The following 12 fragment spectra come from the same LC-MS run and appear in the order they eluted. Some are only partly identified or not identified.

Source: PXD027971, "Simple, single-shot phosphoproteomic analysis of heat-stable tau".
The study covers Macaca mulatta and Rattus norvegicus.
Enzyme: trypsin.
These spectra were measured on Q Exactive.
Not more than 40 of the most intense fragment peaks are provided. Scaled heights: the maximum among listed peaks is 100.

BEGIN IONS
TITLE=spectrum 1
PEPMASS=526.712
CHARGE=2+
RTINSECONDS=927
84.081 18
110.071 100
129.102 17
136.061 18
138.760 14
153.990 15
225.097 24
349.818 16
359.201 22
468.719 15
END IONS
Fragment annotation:
y3 +PSR	359.201
b2 +HS	225.097
imm H	110.071
Suggested sequence: HSSSQS[Phospho]PSR, probability 55% / HSS[Phospho]SQSPSR, probability 15% / HSSS[Phospho]QSPSR, probability 10%
Protein's organism: Rattus norvegicus

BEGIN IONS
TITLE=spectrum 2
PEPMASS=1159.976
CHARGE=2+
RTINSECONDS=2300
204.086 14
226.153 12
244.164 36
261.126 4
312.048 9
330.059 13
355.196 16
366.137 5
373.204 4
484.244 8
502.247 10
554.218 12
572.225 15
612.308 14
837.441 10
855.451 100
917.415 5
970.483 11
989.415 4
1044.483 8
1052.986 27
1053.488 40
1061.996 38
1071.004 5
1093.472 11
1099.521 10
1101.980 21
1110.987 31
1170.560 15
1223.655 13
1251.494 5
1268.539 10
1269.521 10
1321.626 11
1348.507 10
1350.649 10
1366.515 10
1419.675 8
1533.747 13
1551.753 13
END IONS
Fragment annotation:
y2 +PK	244.164
y3 +E	373.204
y4 +E	502.247
y8	855.451
y9 +D	970.483
y10 +E	1099.521
y11 +A	1170.560
y2-18	226.153
y3-18	355.196
y8-18	837.441
y15-98	1551.753
b6-98	572.225
b13-98	1366.515
precursor-98(2+)	1110.987
Suggested sequence: ATTDNS[Phospho]PSS[Phospho]KAEDGPAKEEPK, probability 30% / ATTDNS[Phospho]PS[Phospho]SKAEDGPAKEEPK, probability 25% / ATT[Phospho]DNSPS[Phospho]SKAEDGPAKEEPK, probability 10% / AT[Phospho]TDNSPS[Phospho]SKAEDGPAKEEPK, probability 10%

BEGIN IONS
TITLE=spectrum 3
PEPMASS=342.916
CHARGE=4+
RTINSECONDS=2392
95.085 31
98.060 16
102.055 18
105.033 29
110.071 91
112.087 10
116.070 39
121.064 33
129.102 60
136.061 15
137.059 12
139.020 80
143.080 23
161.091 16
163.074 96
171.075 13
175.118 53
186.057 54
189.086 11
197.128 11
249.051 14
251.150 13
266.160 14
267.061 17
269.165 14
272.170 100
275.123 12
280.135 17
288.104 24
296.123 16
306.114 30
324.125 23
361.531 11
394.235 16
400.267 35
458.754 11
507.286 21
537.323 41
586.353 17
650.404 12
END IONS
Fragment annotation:
y1 +R	175.118
y2 +P	272.170
y3 +K	400.267
y4 +H	537.323
y4(2+)	269.165
y5 +L	650.404
y6(2+) +H	394.235
y7(2+) +E	458.754
y8(2+) +P	507.286
b2 +ST	189.086
b2-18	171.075
a2	161.091
imm E	102.055
imm H	110.071
imm R-17	112.087
Suggested sequence: STS[Phospho]PEHLHKPR, probability 80% / S[Phospho]TSPEHLHKPR, probability 10%
Protein's organism: Rattus norvegicus

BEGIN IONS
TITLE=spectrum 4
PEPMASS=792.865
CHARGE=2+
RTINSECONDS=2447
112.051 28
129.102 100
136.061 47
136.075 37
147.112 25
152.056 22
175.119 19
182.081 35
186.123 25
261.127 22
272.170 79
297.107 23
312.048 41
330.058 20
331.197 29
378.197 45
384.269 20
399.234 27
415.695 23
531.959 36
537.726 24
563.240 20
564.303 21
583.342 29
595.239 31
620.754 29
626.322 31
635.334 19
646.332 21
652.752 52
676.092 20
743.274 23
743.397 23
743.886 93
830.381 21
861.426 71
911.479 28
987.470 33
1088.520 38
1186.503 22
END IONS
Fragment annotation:
y1 +K	147.112
y4 +SGS	378.197
y6 +SV	564.303
y7 +A	635.334
y9 +PE	861.426
y12 +TGS[Phospho]	1186.503
b2 +GK	186.123
b5 +GGV	399.234
y1-18	129.102
y11-98	987.470
y12-98	1088.520
b8-98	626.322
Suggested sequence: GKGGVTGS[Phospho]PEASVSGSK, probability 95%
PTMs: phosphorylation on S8
Intensity explained: 34%
Protein's organism: Rattus norvegicus

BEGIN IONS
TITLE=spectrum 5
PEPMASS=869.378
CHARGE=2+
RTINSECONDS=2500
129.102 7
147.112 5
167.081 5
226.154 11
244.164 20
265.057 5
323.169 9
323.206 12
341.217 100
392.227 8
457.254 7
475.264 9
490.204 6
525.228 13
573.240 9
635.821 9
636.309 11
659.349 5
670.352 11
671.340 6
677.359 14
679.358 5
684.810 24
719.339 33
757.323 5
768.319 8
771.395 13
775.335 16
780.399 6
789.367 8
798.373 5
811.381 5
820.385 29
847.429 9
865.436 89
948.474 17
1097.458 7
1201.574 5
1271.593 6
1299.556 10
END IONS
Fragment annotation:
y1 +K	147.112
y2 +P	244.164
y3 +P	341.217
y9	865.436
y12 +PKT[Phospho]	1271.593
y14(2+) +PS[Phospho]	768.319
y1-18	129.102
y2-18	226.154
y3-18	323.206
y9-18	847.429
y10-98	948.474
y14-98(2+)	719.339
b7-98	775.335
b13-98	1299.556
precursor-98(2+)	820.385
internal-PS[Phospho]	265.057
internal-PS[Phospho]PK	490.204
internal-PPGSGE	525.228
Suggested sequence: TTPS[Phospho]PKT[Phospho]PPGSGEPPK, probability 85% / TT[Phospho]PSPKT[Phospho]PPGSGEPPK, probability 10%
PTMs: phosphorylation on S4 and phosphorylation on T7
Intensity explained: 68%

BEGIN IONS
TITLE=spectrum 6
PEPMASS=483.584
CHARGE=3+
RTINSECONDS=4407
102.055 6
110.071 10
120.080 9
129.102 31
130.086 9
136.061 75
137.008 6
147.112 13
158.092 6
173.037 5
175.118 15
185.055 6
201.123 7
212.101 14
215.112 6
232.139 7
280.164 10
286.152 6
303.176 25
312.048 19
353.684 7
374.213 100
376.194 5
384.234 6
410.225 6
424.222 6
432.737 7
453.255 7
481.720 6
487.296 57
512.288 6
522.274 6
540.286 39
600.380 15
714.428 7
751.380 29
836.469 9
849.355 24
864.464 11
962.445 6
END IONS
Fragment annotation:
y1 +R	175.118
y2 +G	232.139
y3 +A	303.176
y4 +A	374.213
y5 +L	487.296
y6 +L	600.380
y7 +N	714.428
b3 +RVQ	384.234
b7	849.355
b8 +L	962.445
b8(2+)	481.720
y1-17	158.092
y2-17	215.112
y3-17	286.152
b2-17(2+)	120.080
b4-18	453.255
b5-98	540.286
b7-98	751.380
b7-98(2+)	376.194
b8-98	864.464
b8-98(2+)	432.737
internal-PN	212.101
Suggested sequence: RVQSS[Phospho]PNLLAAGR, probability 60% / RVQS[Phospho]SPNLLAAGR, probability 35%

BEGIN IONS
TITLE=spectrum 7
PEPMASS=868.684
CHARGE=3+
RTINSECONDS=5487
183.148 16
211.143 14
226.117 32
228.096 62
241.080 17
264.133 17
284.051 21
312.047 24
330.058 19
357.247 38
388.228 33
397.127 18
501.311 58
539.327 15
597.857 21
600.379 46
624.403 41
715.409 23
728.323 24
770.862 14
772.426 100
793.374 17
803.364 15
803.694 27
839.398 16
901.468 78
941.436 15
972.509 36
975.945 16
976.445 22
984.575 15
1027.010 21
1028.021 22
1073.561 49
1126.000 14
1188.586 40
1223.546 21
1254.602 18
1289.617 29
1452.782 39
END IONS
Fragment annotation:
y4	388.228
y5 +L	501.311
y6 +V	600.379
y7 +D	715.409
y8 +G	772.426
y9 +E	901.468
y10 +A	972.509
y11 +T	1073.561
y12 +D	1188.586
y13 +T	1289.617
y15(2+) +NH	770.862
y16(2+) +H	839.398
y18(2+) +GF	941.436
y19-98(2+)	975.945
b3-98	228.096
y19-98(2+) M+1	976.445
Suggested sequence: SAS[Phospho]TES[Phospho]GFHNHTDTAEGDVLAAAR, probability 45% / S[Phospho]ASTES[Phospho]GFHNHTDTAEGDVLAAAR, probability 40%

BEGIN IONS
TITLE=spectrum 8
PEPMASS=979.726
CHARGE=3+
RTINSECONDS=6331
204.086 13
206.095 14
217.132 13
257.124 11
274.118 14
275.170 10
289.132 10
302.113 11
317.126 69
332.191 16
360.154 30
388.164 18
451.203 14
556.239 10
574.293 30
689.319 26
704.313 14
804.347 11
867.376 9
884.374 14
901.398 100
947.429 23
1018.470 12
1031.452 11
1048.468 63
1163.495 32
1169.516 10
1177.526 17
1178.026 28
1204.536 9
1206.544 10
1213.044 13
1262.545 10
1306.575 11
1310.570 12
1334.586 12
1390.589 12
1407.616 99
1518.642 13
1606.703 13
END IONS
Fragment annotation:
y3 +NAK	332.191
y5 +NQ	574.293
y6 +D	689.319
y7 +D	804.347
y8 +P	901.398
y8(2+)	451.203
y9 +F	1048.468
y10 +D	1163.495
y11 +F	1310.570
y12 +P	1407.616
y12(2+)	704.313
y14 +AQ	1606.703
b3 +MGQ	317.126
b4 +A	388.164
y8-17	884.374
y12-17	1390.589
y13-17	1518.642
a3	289.132
internal-GQA	257.124
internal-PFD	360.154
Suggested sequence: MGQAGS[Phospho]TIS[Phospho]NSHAQPFDFPDDNQNAK, probability 25% / MGQAGST[Phospho]IS[Phospho]NSHAQPFDFPDDNQNAK, probability 15% / MGQAGS[Phospho]T[Phospho]ISNSHAQPFDFPDDNQNAK, probability 15% / MGQAGS[Phospho]TISNS[Phospho]HAQPFDFPDDNQNAK, probability 15%

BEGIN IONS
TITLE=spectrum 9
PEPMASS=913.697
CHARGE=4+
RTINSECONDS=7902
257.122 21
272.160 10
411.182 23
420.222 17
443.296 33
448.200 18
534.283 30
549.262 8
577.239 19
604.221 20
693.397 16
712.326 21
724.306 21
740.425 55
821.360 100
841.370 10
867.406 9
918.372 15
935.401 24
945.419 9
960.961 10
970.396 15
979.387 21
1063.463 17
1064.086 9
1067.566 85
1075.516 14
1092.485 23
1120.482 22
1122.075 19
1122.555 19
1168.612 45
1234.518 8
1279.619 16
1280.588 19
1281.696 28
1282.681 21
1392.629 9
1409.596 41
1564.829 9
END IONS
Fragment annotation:
y4	443.296
y7 +PAE	740.425
y10 +PTE	1067.566
y10(2+)	534.283
y11 +T	1168.612
y12 +I	1281.696
y15 +PSV	1564.829
y21(2+)	1122.075
b9	979.387
b10 +L	1092.485
b13 +TTD	1409.596
b18(2+)	960.961
Suggested sequence: EKGGFTEDDLTTDPLLSTS[Phospho]PSVITPTEPAEPAKK, probability 65% / EKGGFTEDDLTTDPLLS[Phospho]TSPSVITPTEPAEPAKK, probability 15% / EKGGFTEDDLTTDPLLST[Phospho]SPSVITPTEPAEPAKK, probability 5%

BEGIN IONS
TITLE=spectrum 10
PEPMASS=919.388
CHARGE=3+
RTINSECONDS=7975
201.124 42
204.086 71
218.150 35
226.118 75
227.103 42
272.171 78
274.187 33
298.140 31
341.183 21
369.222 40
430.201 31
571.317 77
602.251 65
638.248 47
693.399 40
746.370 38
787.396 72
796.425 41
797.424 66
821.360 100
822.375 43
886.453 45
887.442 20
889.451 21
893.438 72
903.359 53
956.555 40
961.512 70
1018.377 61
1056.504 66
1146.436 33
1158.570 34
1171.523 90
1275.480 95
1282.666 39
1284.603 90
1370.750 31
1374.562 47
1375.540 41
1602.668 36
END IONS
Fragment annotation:
y2 +AK	218.150
b4	430.201
b6 +GD	602.251
b8 +WD	903.359
b9 +D	1018.377
b10 +Q	1146.436
b11 +E	1275.480
b11(2+)	638.248
b12 +V	1374.562
b14 +LD	1602.668
y2-17	201.124
y7-98	746.370
y8-98	893.438
y9-98	1056.504
y10-98	1171.523
y11-98	1284.603
Suggested sequence: GRTDGDWDDQEVLDYFSDKES[Phospho]AK, probability 85% / GRTDGDWDDQEVLDYFS[Phospho]DKESAK, probability 15%
PTMs: phosphorylation on S21
Intensity explained: 44%

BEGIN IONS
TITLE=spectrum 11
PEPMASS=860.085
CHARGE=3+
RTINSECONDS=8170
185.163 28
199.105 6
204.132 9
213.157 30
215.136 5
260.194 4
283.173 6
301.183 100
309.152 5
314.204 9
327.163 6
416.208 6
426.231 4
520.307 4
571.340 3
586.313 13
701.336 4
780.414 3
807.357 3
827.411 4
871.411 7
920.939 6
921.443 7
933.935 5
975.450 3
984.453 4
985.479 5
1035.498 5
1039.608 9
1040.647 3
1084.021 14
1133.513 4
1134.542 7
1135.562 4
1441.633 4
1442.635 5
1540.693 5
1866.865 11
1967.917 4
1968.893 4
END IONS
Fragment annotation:
y2 +GK	204.132
y3 +P	301.183
y4 +D	416.208
y6 +GL	586.313
y7 +D	701.336
b2 +VL	213.157
b3 +T	314.204
y3-18	283.173
y16-98(2+)	871.411
y17-98(2+)	920.939
y19-98(2+)	1035.498
y20-98(2+)	1084.021
y21-98(2+)	1134.542
a2	185.163
precursor-98(3+)	827.411
internal-TP	199.105
internal-LT	215.136
internal-PTQ-18	309.152
internal-PTQ	327.163
internal-PTQV	426.231
y17-98(2+) M+1	921.443
Suggested sequence: VLTPTQVMNRPSSIS[Phospho]WDGLDPGK, probability 45% / VLTPTQVMNRPSS[Phospho]ISWDGLDPGK, probability 25% / VLTPTQVMNRPS[Phospho]SISWDGLDPGK, probability 15%
Protein's organism: Rattus norvegicus

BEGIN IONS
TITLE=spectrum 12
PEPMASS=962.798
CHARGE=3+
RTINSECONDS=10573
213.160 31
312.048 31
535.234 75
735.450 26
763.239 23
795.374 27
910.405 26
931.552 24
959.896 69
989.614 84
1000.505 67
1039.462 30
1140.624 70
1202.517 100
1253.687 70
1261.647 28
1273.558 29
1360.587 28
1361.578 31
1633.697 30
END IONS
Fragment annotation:
y5	535.234
y7 +FL	795.374
y8 +D	910.405
y9 +E	1039.462
y10 +Y	1202.517
y11 +A	1273.558
y12 +S	1360.587
y15 +GSE	1633.697
b2 +VL	213.160
b10	1140.624
b11 +I	1253.687
b7-98	735.450
Suggested sequence: VLS[Phospho]PLRSPPLIGSESAYEDFLSADDK, probability 45% / VLSPLRS[Phospho]PPLIGSESAYEDFLSADDK, probability 45%
Protein's organism: Rattus norvegicus